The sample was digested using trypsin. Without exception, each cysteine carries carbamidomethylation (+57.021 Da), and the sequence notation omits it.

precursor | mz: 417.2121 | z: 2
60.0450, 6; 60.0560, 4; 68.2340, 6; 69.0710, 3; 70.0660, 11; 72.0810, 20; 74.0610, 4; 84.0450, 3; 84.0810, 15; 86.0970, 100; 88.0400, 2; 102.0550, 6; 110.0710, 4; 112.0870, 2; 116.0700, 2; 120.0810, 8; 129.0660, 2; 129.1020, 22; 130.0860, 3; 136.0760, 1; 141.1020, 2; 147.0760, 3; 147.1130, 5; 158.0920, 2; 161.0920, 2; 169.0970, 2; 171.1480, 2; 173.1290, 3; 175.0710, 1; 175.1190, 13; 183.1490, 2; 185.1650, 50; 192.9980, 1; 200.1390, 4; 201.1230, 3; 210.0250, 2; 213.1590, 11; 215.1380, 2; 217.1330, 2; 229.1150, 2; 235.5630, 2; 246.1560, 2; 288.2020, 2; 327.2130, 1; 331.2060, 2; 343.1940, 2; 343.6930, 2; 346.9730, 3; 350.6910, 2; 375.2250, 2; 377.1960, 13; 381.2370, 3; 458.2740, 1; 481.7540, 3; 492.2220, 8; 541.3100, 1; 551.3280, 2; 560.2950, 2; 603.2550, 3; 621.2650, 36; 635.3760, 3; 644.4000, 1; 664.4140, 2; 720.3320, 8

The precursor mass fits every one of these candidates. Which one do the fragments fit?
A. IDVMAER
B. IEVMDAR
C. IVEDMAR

Answer C: IVEDMAR. For the b and y ions, the match counts are 3 for A, 4 for B and 7 for C.

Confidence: confident, 99%
Identified fragments: 72.0810 [V immonium]; 84.0450 [E-H2O immonium]; 86.0970 [L/I immonium]; 88.0400 [D immonium]; 102.0550 [E immonium]; 112.0870 [R-NH3 immonium]; 158.0920 [y1-NH3+]; 175.1190 [y1+]; 185.1650 [a2+]; 213.1590 [b2+]; 246.1560 [y2+]; 377.1960 [y3+]; 492.2220 [y4+]; 603.2550 [y5-H2O+]; 621.2650 [y5+]; 720.3320 [y6+]